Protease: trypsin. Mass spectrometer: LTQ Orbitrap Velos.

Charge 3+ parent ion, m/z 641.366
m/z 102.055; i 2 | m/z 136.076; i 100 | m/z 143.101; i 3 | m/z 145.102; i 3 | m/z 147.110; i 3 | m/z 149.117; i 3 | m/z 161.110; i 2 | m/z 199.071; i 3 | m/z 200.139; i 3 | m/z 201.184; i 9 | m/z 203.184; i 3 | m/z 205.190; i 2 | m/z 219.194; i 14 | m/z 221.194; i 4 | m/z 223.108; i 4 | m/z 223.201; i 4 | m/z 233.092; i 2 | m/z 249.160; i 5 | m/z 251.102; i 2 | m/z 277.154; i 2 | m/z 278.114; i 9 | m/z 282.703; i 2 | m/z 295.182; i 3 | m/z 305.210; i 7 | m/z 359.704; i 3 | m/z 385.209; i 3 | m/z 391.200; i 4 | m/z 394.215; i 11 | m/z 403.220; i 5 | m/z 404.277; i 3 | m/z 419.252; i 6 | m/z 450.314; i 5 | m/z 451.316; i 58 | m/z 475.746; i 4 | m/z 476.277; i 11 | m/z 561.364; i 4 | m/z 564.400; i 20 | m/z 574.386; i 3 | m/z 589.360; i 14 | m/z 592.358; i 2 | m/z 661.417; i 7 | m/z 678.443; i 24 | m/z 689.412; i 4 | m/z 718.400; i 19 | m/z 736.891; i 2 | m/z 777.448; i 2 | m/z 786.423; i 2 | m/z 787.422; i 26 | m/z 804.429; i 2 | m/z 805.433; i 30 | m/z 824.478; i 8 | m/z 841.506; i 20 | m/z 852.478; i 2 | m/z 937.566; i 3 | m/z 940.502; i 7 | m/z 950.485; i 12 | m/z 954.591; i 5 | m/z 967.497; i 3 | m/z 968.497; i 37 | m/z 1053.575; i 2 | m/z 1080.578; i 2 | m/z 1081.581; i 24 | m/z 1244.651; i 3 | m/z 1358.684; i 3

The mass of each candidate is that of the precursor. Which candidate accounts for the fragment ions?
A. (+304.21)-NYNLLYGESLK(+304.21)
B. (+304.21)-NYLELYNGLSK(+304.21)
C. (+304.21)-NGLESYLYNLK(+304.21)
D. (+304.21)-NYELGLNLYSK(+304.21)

The answer is (+304.21)-NGLESYLYNLK(+304.21), option C. The b and y ions that match come to 5 for A, 2 for B, 15 for C and 2 for D.

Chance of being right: 99%
Annotated peaks:
mz,ion
451.316,y1
564.400,y2
282.703,y2^2
678.443,y3
841.506,y4
954.591,y5
419.252,b1
476.277,b2
589.360,b3
718.400,b4
805.433,b5
968.497,b6
1081.581,b7
1244.651,b8
1358.684,b9
661.417,y3-17
824.478,y4-17
937.566,y5-17
787.422,b5-18
950.485,b6-18
561.364,a3
940.502,a6
223.108,internal-SY-28
233.092,internal-SY-18
249.160,internal-YL-28
251.102,internal-SY
277.154,internal-YL
278.114,internal-YN
102.055,Imm-E
136.076,Imm-Y
305.210,intact tag